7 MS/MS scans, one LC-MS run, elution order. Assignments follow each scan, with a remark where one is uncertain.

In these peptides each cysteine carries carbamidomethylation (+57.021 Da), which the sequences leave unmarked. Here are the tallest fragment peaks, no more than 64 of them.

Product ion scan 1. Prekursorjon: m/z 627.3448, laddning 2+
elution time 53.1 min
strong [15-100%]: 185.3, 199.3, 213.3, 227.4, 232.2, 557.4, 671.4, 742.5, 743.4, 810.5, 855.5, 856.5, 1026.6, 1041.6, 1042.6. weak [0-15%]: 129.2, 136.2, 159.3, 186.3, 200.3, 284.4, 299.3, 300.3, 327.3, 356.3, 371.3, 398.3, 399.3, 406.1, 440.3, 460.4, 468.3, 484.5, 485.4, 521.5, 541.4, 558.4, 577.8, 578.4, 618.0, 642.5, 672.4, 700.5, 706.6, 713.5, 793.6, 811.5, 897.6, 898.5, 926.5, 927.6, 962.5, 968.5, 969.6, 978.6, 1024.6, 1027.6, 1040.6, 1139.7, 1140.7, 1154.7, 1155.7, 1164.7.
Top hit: VIN[Deamidated]ALANPIDGR
Match probability: 65%
Close rivals: VINALAN[Deamidated]PIDGR 20%; none of these 15%
Same sequence; the site is what is uncertain.
Protein's organism: Arabidopsis thaliana
Peak identities (top candidate):
| m/z | ion |
|---|---|
| 232.2 | y2 +GR |
| 460.4 | y4 +ID |
| 557.4 | y5 +P |
| 671.4 | y6 +N |
| 742.5 | y7 +A |
| 855.5 | y8 +L |
| 926.5 | y9 +A |
| 1041.6 | y10 +N[Deamidated] |
| 521.5 | y10^2 |
| 1154.7 | y11 +I |
| 577.8 | y11^2 |
| 213.3 | b2 +VI |
| 399.3 | b4 +N[Deamidated]A |
| 327.3 | y6-H2O^2 |
| 1024.6 | y10-NH3 |
| 185.3 | a2 |
| 300.3 | a3 |
| 371.3 | a4 |
| 484.5 | a5 |
| 558.4 | y5 M+1 |
| 672.4 | y6 M+1 |
| 743.4 | y7 M+1 |
| 856.5 | y8 M+1 |
| 927.6 | y9 M+1 |
| 1042.6 | y10 M+1 |
| 1155.7 | y11 M+1 |

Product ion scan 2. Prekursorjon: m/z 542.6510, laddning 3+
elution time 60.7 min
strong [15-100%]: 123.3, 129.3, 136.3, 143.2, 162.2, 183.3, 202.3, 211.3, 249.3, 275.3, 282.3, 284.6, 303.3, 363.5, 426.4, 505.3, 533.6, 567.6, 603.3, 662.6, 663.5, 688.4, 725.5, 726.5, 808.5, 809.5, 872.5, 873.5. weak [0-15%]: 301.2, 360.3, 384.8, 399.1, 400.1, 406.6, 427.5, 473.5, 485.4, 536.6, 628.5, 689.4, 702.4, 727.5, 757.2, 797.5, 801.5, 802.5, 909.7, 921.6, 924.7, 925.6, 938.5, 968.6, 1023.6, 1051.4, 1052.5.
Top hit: [Delta:H(2)C(2)]-IYGDQVAKPGAIIVR
Match probability: 85%
Close rivals: none of these 15%
Calculated mass: 1624.9301 Da | Bond coverage: 7 of 14 | Residues whose order the peaks leave open: I1-Y2, A7-K8, G10-R15
Peak identities:
| m/z | ion |
|---|---|
| 628.5 | y6 |
| 725.5 | y7 +P |
| 363.5 | y7^2 |
| 924.7 | y9 +AK |
| 1023.6 | y10 +V |
| 384.8 | y11^3 +Q |
| 662.6 | y13^2 +GD |
| 303.3 | b2 +[Delta:H(2)C(2)]-IY |
| 360.3 | b3 +G |
| 603.3 | b5 +DQ |
| 702.4 | b6 +V |
| 275.3 | a2 |
| 136.3 | imm(Y) |
| 925.6 | y9 M+1 |

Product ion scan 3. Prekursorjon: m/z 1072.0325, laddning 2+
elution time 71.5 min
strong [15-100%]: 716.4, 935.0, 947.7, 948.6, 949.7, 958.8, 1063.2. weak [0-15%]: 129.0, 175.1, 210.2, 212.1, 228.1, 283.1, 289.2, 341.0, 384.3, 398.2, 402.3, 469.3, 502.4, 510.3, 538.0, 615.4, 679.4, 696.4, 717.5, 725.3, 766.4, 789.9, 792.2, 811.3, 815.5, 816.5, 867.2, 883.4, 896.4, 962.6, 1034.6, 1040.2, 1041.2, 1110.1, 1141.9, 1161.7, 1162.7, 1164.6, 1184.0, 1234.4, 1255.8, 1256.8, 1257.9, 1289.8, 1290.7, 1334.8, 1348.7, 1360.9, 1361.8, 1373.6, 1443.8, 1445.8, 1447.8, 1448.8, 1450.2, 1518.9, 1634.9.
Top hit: [Acetyl]-ANPNADASAQQAFVTNVINR
Match probability: 75%
Close rivals: none of these 25%
Peak identities:
| m/z | ion |
|---|---|
| 175.1 | y1 +R |
| 289.2 | y2 +N |
| 402.3 | y3 +I |
| 615.4 | y5 +NV |
| 716.4 | y6 +T |
| 815.5 | y7 +V |
| 962.6 | y8 +F |
| 1161.7 | y10 +QA |
| 1289.8 | y11 +Q |
| 1360.9 | y12 +A |
| 1447.8 | y13 +S |
| 1518.9 | y14 +A |
| 958.8 | y18^2 |
| 228.1 | b2 +[Acetyl]-AN |
| 510.3 | b5 +PNA |
| 696.4 | b7 +DA |
| 384.3 | y3-H2O |
| 210.2 | b2-H2O |
| 679.4 | b7-NH3 |
| 766.4 | b8-NH3 |
| 1164.6 | b12-NH3 |
| 1063.2 | parent-H2O^2 |
| 717.5 | y6 M+1 |
| 816.5 | y7 M+1 |
| 1290.7 | y11 M+1 |
| 1361.8 | y12 M+1 |
| 1448.8 | y13 M+1 |

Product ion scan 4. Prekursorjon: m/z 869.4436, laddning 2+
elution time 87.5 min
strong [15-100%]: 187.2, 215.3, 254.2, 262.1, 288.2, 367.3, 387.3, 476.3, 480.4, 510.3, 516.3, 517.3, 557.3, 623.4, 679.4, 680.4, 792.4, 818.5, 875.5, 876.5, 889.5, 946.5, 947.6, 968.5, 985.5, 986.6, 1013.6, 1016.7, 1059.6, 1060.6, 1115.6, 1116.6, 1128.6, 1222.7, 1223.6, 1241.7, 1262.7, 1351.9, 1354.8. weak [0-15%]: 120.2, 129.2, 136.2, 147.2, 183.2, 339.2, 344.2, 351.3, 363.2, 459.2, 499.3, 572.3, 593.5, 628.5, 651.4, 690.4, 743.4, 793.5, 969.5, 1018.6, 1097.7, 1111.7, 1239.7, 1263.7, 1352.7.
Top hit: [Delta:H(2)C(2)]-FNVEYIAGGATQNSIK
Match probability: 85%
Close rivals: none of these 15%
Calculated mass: 1736.8733 Da | Bond coverage: 9 of 15 | Residues whose order the peaks leave open: F1-N2, G9-A10, T11-I15
Peak identities:
| m/z | ion |
|---|---|
| 147.2 | y1 +K |
| 690.4 | y6 |
| 818.5 | y8 +GA |
| 875.5 | y9 +G |
| 946.5 | y10 +A |
| 1059.6 | y11 +I |
| 1222.7 | y12 +Y |
| 1351.9 | y13 +E |
| 288.2 | b2 +[Delta:H(2)C(2)]-FN |
| 387.3 | b3 +V |
| 516.3 | b4 +E |
| 679.4 | b5 +Y |
| 792.4 | b6 +I |
| 129.2 | y1-H2O |
| 572.3 | y5-NH3 |
| 743.4 | y7-H2O |
| 499.3 | b4-NH3 |
| 651.4 | a5 |
| 120.2 | imm(F) |
| 136.2 | imm(Y) |
| 517.3 | b4 M+1 |
| 680.4 | b5 M+1 |
| 793.5 | b6 M+1 |
| 876.5 | y9 M+1 |
| 947.6 | y10 M+1 |
| 1060.6 | y11 M+1 |
| 1223.6 | y12 M+1 |
| 1352.7 | y13 M+1 |

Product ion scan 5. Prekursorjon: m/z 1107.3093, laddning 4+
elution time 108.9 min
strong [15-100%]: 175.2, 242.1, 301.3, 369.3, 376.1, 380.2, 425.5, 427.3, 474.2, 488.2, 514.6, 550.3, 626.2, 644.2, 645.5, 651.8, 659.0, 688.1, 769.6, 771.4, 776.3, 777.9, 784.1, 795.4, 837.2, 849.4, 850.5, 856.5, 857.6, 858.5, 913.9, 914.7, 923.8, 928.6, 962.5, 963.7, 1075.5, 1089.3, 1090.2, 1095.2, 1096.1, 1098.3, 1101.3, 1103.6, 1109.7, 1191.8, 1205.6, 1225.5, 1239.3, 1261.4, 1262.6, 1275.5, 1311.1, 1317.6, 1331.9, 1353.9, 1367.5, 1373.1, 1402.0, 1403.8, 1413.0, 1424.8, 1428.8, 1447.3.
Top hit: IPVLLHADKPVSESNIIVEYIDDTWSSSGPSILPSDPYDR via the M+1 peak
Match probability: 90%
Calculated mass: 4424.2064 Da | Bond coverage: 15 of 39 | Residues whose order the peaks leave open: I1-V3, L4-N15, I17-Y20, D22-T24, G29-S31, S35-D36, P37-D39
Peak identities:
| m/z | ion |
|---|---|
| 175.2 | y1 +R |
| 550.3 | y4 +PYD |
| 849.4 | y7 +PSD |
| 425.5 | y7^2 |
| 962.5 | y8 +L |
| 1075.5 | y9 +I |
| 659.0 | y12^2 +GPS |
| 1403.8 | y13 +S |
| 1413.0 | y25^2 |
| 1373.1 | y37^3 |
| 857.6 | b16^2 |
| 1109.7 | b20^2 |
| 777.9 | b21^3 +I |
| 1331.9 | b24^2 +DDT |
| 1424.8 | b25^2 +W |
| 1225.5 | b34^3 |
| 645.5 | a6 |
| 850.5 | y7 M+1 |
| 963.7 | y8 M+1 |

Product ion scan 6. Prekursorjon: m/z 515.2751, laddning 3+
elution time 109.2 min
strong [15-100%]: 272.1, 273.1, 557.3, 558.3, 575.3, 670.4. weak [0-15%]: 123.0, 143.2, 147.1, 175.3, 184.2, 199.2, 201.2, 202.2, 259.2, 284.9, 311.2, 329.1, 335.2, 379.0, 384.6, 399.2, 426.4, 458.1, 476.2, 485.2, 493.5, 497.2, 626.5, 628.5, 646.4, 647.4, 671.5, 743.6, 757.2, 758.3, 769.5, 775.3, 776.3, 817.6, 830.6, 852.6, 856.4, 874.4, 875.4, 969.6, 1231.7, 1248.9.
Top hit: [Acetyl]-ANTFVAEVLGLDPR
Match probability: 85%
Close rivals: none of these 15%
Calculated mass: 1542.8042 Da | Bond coverage: 9 of 13 | Residues whose order the peaks leave open: A1-T3, G10-D12
Peak identities:
| m/z | ion |
|---|---|
| 175.3 | y1 +R |
| 272.1 | y2 +P |
| 557.3 | y5 +GLD |
| 670.4 | y6 +L |
| 769.5 | y7 +V |
| 969.6 | y9 +AE |
| 329.1 | b3 +[Acetyl]-ANT |
| 476.2 | b4 +F |
| 575.3 | b5 +V |
| 646.4 | b6 +A |
| 775.3 | b7 +E |
| 874.4 | b8 +V |
| 311.2 | b3-H2O |
| 458.1 | b4-H2O |
| 758.3 | b7-NH3 |
| 856.4 | b8-H2O |
| 647.4 | b6 M+1 |
| 671.5 | y6 M+1 |
| 776.3 | b7 M+1 |

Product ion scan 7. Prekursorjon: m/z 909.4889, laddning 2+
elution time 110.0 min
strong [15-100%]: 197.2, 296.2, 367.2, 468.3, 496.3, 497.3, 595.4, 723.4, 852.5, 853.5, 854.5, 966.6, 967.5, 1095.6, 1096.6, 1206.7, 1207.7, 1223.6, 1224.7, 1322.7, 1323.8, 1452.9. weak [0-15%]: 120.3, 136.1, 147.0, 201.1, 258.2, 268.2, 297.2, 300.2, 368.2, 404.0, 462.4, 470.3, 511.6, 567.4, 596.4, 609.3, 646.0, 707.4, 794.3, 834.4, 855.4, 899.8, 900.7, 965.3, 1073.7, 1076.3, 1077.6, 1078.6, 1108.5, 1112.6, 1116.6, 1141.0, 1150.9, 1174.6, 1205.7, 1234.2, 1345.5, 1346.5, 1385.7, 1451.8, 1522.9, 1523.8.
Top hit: [Delta:H(2)C(2)]-LGVAEVQELPFFDTVK
Match probability: 90%
Calculated mass: 1816.9611 Da | Bond coverage: 10 of 15 | Residues whose order the peaks leave open: L1-G2, P10-F11, D13-K16
Peak identities:
| m/z | ion |
|---|---|
| 462.4 | y4 |
| 609.3 | y5 +F |
| 853.5 | y7 +PF |
| 966.6 | y8 +L |
| 1095.6 | y9 +E |
| 1223.6 | y10 +Q |
| 1322.7 | y11 +V |
| 1451.8 | y12 +E |
| 1522.9 | y13 +A |
| 197.2 | b2 +[Delta:H(2)C(2)]-LG |
| 296.2 | b3 +V |
| 367.2 | b4 +A |
| 496.3 | b5 +E |
| 595.4 | b6 +V |
| 723.4 | b7 +Q |
| 852.5 | b8 +E |
| 1077.6 | y9-H2O |
| 1205.7 | y10-H2O |
| 1206.7 | y10-NH3 |
| 834.4 | b8-H2O |
| 268.2 | a3 |
| 468.3 | a5 |
| 567.4 | a6 |
| 900.7 | parent-H2O^2 |
| 120.3 | imm(F) |
| 368.2 | b4 M+1 |
| 497.3 | b5 M+1 |
| 596.4 | b6 M+1 |
| 854.5 | y7 M+1 |
| 967.5 | y8 M+1 |
| 1207.7 | y10-NH3 M+1 |
| 1224.7 | y10 M+1 |
| 1323.8 | y11 M+1 |
| 1523.8 | y13 M+1 |

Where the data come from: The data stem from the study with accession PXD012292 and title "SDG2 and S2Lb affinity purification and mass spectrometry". Sample origin: Arabidopsis thaliana. The sample: material: seedlings; time: 10 days old. The proteins were cleaved with trypsin. The data come from Orbitrap Fusion. The fragment scans are low resolution (about ±0.5 m/z).